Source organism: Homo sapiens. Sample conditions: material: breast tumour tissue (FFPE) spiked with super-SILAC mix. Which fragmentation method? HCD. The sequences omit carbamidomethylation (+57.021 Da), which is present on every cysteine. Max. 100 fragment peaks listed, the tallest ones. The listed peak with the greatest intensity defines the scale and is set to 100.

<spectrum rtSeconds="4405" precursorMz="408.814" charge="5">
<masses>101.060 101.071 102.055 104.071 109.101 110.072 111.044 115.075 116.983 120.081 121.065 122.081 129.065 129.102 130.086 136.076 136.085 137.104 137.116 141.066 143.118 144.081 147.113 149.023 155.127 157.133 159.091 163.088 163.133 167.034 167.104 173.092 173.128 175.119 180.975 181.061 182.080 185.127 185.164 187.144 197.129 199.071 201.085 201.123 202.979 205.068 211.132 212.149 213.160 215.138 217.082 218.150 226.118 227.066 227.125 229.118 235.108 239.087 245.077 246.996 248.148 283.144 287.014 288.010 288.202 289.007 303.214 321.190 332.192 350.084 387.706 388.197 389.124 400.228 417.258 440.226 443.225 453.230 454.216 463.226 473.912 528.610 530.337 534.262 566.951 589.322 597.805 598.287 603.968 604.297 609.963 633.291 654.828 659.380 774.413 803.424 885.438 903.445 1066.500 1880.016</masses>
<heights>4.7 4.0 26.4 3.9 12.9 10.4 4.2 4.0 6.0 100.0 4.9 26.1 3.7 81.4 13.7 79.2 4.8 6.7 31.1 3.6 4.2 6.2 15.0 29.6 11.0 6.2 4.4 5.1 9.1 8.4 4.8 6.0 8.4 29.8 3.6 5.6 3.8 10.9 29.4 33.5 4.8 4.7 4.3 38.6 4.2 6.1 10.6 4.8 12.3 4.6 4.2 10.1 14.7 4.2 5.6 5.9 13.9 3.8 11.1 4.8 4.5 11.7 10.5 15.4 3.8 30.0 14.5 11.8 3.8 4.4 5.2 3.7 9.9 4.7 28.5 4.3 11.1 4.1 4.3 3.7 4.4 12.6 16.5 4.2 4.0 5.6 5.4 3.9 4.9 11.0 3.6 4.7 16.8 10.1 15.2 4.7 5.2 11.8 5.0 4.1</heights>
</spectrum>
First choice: LVEDFKNKYEDEINKR 0.99
Elemental formula: C90H142N24O30
Peak labels:
* 102.055 = E immonium
* 120.081 = F immonium
* 136.076 = Y immonium
* 175.119 = y1
* 185.164 = a2
* 213.160 = b2
* 303.214 = y2
* 321.190 = y5-H2O^2
* 387.706 = y6^2
* 400.228 = y3-NH3
* 417.258 = y3
* 443.225 = y7-H2O^2
* 528.610 = y12^3
* 530.337 = y4
* 566.951 = y13^3
* 597.805 = y9^2
* 604.297 = b5
* 609.963 = y14^3
* 654.828 = y10^2
* 659.380 = y5
* 774.413 = y6
* 885.438 = y7-H2O
* 903.445 = y7
* 1066.500 = y8